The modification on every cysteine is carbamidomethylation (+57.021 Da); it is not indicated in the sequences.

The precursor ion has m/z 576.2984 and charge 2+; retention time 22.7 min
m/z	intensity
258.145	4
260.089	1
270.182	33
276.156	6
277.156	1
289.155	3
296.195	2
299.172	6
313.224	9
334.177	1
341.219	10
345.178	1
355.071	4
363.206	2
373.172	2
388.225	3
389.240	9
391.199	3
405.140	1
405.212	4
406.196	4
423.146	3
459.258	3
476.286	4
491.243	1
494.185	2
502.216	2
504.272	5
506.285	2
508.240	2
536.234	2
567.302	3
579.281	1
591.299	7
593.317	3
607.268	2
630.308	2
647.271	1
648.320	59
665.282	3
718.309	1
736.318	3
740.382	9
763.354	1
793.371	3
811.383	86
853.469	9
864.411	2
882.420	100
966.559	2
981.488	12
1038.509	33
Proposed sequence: LGVAYGSDLEK (99%)
Modifications: none; Chemical formula: C51H82N12O18; Calculated mass: 1150.5870 Da; Mass error: -4.1 ppm; Cleavages seen: 8 of 10; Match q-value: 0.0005; Protein match: Mechanosensitive channel MscK (mscK, P77338); Residues whose order the peaks leave open: S7-D8, E10-K11
Ions assigned: y(2)-H2O = 258.145 | int(GSD) = 260.089 | b(3) = 270.182 | y(2) = 276.156 | a(4) = 313.224 | int(VAY) = 334.177 | b(4) = 341.219 | int(GSDL) = 373.172 | y(3) = 389.240 | int(GVAY) = 391.199 | y(7)^2+ = 406.196 | y(9)^2+ = 491.243 | p-H2O^2+ = 567.302 | y(5) = 591.299 | y(6)-H2O = 630.308 | y(6) = 648.320 | b(8) = 763.354 | y(7)-H2O = 793.371 | y(7) = 811.383 | y(8)-H2O = 864.411 | y(8) = 882.420 | y(9) = 981.488 | y(10) = 1038.509
Further peaks fit a co-eluting peptide: NAIIFSPHPR (2+, m/z 576.32): b(3) = 299.172 | y(4) = 506.285 | y(5) = 593.317 | y(6) = 740.382 | y(7) = 853.469

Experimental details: The sample was sourced from Escherichia coli. Small bacterial membrane proteins (MgrB, SafA, AcrZ) were made in a cell-free transcription-translation system with lipid sponge droplets, and their function was tested. The FLAG-tagged proteins were used as bait in in vitro co-immunoprecipitations with detergent-solubilized E. coli membranes from the matching knockout strains, or with purified PhoQ, and the bound proteins were identified by shotgun proteomics. Experimental condition: extract: anti-FLAG magnetic bead pull-down. Digestion of the proteins employed trypsin. Mass spectrometer used: Orbitrap Exploris 480.